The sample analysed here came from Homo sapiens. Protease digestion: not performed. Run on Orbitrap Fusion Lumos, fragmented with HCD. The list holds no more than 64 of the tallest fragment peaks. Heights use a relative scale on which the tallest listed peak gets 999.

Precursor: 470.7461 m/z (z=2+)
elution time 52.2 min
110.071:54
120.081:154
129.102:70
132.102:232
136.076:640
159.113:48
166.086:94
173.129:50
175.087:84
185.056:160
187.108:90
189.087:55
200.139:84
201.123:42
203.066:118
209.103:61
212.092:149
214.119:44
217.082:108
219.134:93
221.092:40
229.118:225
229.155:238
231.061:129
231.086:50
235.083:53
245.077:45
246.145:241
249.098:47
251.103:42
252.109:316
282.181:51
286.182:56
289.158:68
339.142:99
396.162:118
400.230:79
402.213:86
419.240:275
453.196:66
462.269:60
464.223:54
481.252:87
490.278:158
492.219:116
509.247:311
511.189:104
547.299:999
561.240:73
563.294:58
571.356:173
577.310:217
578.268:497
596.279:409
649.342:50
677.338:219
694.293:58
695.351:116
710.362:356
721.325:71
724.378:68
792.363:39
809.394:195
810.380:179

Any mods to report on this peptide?
No modification to report.

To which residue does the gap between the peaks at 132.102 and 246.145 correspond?
Subtraction gives 114.043, which matches the residue mass of asparagine (N) (114.043).

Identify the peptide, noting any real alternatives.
{"NHSGISVNI": "99%"}

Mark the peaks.
110.071 → immonium H
132.102 → y1
229.118 → y2-NH3
235.083 → b2-NH3
246.145 → y2
252.109 → b2
339.142 → b3
396.162 → b4
481.252 → a5
492.219 → b5-NH3
509.247 → b5
578.268 → b6-H2O
596.279 → b6
677.338 → b7-H2O
695.351 → b7
792.363 → b8-NH3
809.394 → b8

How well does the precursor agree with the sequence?
Calculation gives m/z 470.7460, hence an error of +0.3 ppm.

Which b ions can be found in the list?
b2, b3, b4, b5, b6, b7 and b8.

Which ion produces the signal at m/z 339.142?
Ion b3 is the peak at m/z 339.142: the first 3 residues (NHS), charge 1+.

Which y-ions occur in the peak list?
y1 and y2.